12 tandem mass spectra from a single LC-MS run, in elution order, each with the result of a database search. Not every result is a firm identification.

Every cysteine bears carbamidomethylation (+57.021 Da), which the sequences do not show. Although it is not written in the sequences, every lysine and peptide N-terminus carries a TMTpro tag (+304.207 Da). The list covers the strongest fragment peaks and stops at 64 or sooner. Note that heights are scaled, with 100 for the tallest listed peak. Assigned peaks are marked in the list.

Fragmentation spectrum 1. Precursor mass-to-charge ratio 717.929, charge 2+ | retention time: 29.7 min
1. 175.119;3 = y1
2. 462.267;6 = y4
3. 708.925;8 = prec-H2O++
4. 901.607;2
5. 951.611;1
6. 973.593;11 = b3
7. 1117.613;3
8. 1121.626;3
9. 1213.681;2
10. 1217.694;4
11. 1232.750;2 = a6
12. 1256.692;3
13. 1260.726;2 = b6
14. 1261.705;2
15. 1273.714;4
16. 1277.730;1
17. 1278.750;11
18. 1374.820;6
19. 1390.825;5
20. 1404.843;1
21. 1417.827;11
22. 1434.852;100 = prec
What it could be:
1. KVDVTSR with a sodium ion in place of a proton (+21.982 Da) (unlocalised) (25%)
2. something unlisted (75%)

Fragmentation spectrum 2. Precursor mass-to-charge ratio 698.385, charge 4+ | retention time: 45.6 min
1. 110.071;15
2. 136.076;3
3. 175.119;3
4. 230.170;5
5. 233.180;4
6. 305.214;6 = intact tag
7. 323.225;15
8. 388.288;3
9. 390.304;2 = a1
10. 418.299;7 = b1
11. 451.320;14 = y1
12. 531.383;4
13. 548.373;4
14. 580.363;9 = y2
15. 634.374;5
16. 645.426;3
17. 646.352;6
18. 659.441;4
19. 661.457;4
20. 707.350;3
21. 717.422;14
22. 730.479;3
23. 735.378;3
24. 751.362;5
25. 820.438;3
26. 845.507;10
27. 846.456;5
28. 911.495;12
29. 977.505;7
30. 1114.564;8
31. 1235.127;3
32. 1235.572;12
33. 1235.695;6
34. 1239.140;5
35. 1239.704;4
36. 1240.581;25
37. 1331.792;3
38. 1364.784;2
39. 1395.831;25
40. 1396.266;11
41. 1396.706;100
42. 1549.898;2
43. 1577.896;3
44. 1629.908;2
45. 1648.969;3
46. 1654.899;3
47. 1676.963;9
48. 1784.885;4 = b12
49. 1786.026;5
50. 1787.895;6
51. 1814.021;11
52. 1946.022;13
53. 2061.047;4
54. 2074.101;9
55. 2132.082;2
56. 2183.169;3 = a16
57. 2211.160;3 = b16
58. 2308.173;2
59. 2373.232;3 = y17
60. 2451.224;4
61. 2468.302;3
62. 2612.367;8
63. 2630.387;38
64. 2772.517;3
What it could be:
1. IETELRDICNDVLSLLEK + a sodium ion in place of a proton (+21.982 Da) (site open) (40%)
2. something unlisted (60%)

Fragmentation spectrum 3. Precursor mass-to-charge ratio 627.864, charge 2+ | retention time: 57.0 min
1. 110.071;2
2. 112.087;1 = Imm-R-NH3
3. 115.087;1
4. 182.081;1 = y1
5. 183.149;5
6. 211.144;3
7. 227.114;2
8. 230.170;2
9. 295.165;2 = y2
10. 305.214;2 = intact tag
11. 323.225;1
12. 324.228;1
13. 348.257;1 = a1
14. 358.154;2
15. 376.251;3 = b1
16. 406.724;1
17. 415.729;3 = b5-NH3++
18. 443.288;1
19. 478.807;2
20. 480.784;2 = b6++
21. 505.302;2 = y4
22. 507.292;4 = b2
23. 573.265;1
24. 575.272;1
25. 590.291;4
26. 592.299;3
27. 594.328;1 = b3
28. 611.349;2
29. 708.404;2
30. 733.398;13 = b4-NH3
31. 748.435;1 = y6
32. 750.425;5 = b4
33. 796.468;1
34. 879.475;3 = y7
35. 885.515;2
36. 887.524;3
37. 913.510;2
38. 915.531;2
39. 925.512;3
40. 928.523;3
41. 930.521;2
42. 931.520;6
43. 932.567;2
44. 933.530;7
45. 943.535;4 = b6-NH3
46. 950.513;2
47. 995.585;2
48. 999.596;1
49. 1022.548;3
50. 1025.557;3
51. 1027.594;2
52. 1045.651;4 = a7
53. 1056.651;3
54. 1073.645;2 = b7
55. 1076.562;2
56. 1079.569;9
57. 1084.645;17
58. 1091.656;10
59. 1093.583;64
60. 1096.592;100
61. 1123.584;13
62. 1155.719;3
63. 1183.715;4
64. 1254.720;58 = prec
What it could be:
1. AMSRPILY (65%)
2. something unlisted (35%)

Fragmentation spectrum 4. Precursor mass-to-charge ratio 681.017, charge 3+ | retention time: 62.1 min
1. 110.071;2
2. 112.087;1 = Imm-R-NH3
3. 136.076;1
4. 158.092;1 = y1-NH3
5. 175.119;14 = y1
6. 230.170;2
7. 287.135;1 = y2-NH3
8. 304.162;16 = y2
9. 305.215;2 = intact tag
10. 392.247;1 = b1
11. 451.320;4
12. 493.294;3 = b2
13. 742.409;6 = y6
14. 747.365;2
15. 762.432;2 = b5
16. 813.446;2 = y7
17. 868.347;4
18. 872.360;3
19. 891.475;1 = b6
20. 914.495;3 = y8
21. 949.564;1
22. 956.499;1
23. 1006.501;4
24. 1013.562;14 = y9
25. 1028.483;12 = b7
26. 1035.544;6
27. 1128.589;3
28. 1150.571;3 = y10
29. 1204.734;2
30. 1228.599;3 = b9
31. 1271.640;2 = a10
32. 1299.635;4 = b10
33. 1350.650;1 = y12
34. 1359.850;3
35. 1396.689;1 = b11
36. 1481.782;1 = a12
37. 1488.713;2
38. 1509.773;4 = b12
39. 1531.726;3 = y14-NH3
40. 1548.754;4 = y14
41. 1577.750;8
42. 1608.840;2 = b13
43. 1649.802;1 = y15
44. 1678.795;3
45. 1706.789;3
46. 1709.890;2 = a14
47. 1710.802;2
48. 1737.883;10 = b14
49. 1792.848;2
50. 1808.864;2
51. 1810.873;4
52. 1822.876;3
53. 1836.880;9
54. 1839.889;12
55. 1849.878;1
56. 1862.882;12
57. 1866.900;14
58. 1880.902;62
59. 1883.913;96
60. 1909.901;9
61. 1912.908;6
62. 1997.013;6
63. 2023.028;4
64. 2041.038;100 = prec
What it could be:
1. STPTAEDVTAPLVEER + a sodium ion in place of a proton (+21.982 Da) (site open) (90%)
Species: Rattus norvegicus

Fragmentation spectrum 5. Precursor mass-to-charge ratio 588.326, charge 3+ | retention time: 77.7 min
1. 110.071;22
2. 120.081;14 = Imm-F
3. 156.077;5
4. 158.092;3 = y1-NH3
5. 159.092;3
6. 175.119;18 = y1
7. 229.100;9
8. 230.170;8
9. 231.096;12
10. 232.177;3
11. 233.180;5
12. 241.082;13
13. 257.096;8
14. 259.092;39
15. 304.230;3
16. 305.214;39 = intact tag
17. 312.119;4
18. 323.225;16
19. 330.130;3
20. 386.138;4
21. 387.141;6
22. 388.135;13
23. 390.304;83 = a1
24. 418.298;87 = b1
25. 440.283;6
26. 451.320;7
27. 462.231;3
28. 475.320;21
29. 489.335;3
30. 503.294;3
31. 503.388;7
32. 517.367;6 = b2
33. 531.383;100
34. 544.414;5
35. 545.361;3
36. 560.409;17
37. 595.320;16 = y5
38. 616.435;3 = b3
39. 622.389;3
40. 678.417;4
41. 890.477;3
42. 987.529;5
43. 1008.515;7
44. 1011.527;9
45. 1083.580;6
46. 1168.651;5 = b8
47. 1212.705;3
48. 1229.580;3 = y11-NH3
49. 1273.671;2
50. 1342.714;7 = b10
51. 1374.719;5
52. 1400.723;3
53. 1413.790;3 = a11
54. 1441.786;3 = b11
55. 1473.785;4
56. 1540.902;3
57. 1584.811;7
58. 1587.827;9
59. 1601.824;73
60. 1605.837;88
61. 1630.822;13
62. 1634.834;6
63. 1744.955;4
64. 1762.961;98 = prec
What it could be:
1. LVVQSSIDSSVFR with a sodium ion in place of a proton (+21.982 Da); the site is not settled (90%)
Species: Rattus norvegicus

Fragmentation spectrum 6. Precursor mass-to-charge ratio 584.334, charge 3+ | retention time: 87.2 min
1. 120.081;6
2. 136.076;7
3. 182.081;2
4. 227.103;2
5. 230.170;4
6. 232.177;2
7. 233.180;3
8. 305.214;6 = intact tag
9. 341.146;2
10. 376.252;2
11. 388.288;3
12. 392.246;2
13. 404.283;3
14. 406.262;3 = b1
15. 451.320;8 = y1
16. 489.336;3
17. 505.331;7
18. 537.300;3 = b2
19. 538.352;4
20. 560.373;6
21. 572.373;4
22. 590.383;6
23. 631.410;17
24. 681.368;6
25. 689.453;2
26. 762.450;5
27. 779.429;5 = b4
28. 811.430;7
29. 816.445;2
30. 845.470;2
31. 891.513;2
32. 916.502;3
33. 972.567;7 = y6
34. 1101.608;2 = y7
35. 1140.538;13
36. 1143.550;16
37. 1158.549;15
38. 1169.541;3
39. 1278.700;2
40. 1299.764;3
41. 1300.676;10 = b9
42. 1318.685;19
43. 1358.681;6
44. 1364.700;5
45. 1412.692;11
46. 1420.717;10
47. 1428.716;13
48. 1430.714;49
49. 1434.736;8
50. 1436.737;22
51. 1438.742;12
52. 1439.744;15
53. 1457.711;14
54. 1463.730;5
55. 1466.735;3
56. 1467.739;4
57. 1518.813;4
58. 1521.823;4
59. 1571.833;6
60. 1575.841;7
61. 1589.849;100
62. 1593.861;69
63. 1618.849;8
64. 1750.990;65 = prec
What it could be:
1. TMLESLIADK with a sodium ion in place of a proton (+21.982 Da) (unlocalised) (30%)
2. something unlisted (70%)

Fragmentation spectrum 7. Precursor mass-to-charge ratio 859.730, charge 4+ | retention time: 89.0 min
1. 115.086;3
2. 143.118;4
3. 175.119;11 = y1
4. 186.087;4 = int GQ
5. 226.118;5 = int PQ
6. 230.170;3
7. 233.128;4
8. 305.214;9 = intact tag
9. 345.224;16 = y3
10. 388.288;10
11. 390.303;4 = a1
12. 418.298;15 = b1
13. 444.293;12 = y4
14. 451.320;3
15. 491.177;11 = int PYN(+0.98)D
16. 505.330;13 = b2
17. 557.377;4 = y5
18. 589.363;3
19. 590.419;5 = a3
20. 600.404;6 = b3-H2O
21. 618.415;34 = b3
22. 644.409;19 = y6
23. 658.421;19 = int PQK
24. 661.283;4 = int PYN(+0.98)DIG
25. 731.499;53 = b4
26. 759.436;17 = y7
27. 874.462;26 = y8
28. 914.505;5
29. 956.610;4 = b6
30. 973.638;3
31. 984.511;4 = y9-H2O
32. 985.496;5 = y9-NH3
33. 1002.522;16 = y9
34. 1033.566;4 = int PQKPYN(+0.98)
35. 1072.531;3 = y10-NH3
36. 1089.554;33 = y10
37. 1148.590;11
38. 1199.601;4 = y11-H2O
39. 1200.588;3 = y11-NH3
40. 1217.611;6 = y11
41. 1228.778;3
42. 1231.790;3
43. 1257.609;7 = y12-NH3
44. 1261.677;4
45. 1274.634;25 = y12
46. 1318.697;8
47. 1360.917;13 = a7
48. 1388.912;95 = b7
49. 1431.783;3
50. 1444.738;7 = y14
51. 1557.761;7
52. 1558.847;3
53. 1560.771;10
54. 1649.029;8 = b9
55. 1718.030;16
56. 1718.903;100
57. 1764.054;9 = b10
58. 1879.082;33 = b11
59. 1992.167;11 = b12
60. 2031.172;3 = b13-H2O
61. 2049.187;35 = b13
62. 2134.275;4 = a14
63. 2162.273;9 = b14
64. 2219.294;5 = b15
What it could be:
1. ISILPQKPYN(+0.98)DIGIGQSQDDSIVGLR (98%)
Modifications: deamidation on N10; Molecular formula: C140[13C]14H253N35[15N]4O48; Monoisotopic mass: 3434.8906 Da; Matched intensity: 75%; Species: Rattus norvegicus

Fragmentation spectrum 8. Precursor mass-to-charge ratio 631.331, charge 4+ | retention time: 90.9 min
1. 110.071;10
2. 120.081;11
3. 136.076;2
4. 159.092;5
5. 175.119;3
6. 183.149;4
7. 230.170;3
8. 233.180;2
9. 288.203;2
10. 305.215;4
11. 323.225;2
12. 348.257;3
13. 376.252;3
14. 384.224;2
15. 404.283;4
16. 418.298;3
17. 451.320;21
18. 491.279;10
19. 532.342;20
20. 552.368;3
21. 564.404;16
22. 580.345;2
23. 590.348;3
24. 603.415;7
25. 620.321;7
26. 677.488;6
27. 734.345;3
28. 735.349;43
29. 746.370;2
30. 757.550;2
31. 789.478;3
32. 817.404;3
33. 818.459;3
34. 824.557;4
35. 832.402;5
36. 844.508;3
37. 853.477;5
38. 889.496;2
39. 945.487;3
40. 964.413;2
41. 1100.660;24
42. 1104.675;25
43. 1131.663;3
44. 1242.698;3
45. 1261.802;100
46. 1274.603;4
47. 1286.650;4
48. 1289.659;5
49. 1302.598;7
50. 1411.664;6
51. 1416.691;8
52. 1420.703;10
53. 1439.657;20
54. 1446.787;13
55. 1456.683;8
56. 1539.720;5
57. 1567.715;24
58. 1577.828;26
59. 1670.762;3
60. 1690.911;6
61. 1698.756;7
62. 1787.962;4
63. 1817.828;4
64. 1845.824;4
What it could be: no confident match

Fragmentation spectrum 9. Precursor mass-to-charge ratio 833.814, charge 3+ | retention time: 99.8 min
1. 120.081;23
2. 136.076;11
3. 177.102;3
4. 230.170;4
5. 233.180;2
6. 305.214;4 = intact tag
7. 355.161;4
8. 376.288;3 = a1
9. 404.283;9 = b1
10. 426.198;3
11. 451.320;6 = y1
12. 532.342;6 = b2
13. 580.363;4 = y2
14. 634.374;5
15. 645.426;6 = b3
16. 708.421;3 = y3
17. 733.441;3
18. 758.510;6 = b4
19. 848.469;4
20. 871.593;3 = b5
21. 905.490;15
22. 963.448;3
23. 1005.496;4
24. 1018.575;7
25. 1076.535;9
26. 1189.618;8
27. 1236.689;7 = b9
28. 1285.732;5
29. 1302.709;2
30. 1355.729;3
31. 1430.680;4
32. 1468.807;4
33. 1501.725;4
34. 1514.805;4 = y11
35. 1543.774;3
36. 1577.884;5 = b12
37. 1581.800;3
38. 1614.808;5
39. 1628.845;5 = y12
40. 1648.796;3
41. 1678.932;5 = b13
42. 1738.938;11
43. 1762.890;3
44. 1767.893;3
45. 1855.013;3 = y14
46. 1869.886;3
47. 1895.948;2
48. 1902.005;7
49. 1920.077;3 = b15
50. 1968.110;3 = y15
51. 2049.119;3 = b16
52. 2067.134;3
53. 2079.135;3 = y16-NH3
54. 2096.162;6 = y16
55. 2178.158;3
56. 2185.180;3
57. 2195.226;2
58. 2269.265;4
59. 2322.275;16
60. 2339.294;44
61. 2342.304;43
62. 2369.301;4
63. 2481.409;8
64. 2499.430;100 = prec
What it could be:
1. VQLLLNGGDVLETLQEK with a sodium ion in place of a proton (+21.982 Da); the site is not settled (90%)
Species: Rattus norvegicus

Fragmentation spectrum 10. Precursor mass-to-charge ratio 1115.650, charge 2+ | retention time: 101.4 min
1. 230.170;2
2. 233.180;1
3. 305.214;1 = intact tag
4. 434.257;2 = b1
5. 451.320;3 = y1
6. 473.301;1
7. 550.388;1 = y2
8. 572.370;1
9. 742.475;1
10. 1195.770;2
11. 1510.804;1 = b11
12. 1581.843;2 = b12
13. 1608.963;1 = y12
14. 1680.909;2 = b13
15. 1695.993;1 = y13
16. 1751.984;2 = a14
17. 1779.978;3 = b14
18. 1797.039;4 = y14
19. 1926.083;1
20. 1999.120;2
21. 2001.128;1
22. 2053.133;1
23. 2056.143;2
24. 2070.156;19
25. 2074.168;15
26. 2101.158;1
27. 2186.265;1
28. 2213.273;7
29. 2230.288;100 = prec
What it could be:
1. ETSGNLENLLLAVVK + a sodium ion in place of a proton (+21.982 Da) (site open) (40%)
2. something unlisted (60%)

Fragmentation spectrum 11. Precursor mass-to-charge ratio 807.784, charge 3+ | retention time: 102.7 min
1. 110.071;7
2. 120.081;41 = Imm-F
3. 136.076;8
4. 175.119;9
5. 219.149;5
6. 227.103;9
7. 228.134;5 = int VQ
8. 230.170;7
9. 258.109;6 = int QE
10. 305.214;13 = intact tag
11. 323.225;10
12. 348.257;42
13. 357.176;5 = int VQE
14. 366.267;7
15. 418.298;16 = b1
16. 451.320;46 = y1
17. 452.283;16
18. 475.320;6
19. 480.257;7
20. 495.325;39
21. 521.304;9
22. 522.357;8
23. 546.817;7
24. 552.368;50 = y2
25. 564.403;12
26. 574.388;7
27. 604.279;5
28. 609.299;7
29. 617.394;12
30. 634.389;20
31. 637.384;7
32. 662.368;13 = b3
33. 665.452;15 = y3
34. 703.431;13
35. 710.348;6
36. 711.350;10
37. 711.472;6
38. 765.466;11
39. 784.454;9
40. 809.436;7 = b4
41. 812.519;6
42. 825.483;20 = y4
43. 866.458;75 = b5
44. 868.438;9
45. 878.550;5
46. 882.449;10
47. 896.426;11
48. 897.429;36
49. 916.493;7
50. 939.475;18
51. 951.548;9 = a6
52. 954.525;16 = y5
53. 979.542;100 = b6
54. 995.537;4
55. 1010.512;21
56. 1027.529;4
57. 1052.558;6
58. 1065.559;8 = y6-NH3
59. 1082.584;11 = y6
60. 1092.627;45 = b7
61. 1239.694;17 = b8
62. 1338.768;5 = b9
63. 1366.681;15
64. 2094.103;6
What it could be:
1. IEDFGLLFVQECITK selected as M+1 (99%)
Modifications: only the fixed ones; Molecular formula: C99[13C]14H180N20[15N]4O31S; Monoisotopic mass: 2419.3318 Da; Matched intensity: 52%

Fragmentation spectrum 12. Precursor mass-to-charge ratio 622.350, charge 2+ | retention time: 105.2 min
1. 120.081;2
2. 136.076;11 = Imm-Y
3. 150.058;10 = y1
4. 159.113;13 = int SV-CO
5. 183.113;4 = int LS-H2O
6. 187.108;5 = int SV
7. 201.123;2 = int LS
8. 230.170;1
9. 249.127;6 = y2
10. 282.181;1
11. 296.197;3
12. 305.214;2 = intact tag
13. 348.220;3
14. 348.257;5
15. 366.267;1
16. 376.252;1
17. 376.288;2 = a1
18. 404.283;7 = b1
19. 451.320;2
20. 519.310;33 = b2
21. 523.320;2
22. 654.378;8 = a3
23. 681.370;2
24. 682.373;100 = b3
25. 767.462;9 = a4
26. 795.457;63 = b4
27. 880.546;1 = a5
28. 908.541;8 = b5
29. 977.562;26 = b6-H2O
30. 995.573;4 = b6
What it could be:
1. VDYILSVM (99%)
Modifications: only the fixed ones; Molecular formula: C51[13C]7H95N9[15N]2O16S; Monoisotopic mass: 1242.6855 Da; Matched intensity: 93%

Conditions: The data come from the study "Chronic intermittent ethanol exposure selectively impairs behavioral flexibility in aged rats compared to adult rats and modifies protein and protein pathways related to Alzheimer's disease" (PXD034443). The biological source of the sample is Rattus norvegicus. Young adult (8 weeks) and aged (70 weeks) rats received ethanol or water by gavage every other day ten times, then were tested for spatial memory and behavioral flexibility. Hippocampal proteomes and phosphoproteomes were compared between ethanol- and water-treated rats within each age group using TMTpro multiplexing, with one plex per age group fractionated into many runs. Conditions of this sample: material: hippocampus; time: aged (70 weeks old at start); tmt mix: ethanol gavage and water gavage rats; fraction: 10. Protein cleavage by trypsin. Spectra from Q Exactive HF.